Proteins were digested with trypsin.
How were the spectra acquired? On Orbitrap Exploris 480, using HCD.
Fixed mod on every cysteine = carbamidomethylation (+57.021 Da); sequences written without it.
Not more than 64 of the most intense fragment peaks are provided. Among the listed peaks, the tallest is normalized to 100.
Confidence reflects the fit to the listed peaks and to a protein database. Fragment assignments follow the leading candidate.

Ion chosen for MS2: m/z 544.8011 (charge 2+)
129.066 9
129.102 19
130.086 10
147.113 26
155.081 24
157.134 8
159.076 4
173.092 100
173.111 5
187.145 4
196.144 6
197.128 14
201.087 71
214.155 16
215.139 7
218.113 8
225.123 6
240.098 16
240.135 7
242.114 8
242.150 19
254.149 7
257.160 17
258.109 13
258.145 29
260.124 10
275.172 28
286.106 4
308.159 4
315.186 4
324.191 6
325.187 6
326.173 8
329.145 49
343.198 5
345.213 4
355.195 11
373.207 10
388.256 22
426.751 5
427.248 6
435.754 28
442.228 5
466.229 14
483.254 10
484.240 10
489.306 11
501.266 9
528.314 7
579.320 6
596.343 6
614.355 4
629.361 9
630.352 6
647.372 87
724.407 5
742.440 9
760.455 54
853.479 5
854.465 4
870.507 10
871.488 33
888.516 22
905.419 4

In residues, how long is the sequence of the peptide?
10 amino acid residues.

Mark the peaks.
147.113 y1, 275.172 y2, 388.256 y3, 489.306 y4, 647.372 y6, 324.191 y6(2+), 760.455 y7, 888.516 y8, 201.087 b2, 329.145 b3, 442.228 b4, 129.102 y1-H2O, 130.086 y1-NH3, 257.160 y2-H2O, 258.145 y2-NH3, 528.314 y5-H2O, 629.361 y6-H2O, 315.186 y6-H2O(2+), 742.440 y7-H2O, 870.507 y8-H2O, 871.488 y8-NH3, 435.754 y8-H2O(2+), 173.092 a2, 159.076 int. TG, 187.145 int. LT-CO, 197.128 int. LT-H2O, 214.155 int. QL-CO, 215.139 int. LT, 240.098 int. EQ-H2O, 242.114 int. TGT-H2O, 242.150 int. QL, 258.109 int. EQ, 260.124 int. TGT, 325.187 int. QLT-H2O, 343.198 int. QLT, 373.207 int. LTGT

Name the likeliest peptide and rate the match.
{"AEQLTGTLQK": "99%"}

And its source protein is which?
Glutamate and aspartate transporter subunit periplasmic-binding component of ABC superfamily (gltI, Q1LRE1), residues 23 to 32.

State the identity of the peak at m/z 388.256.
Assignment for m/z 388.256: y3, i.e. the last 3 residues (LQK), charge 1+.

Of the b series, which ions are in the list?
b2, b3 and b4.

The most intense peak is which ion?
Assignment for m/z 173.092: a2, i.e. the first 2 residues (AE), charge 1+, minus CO.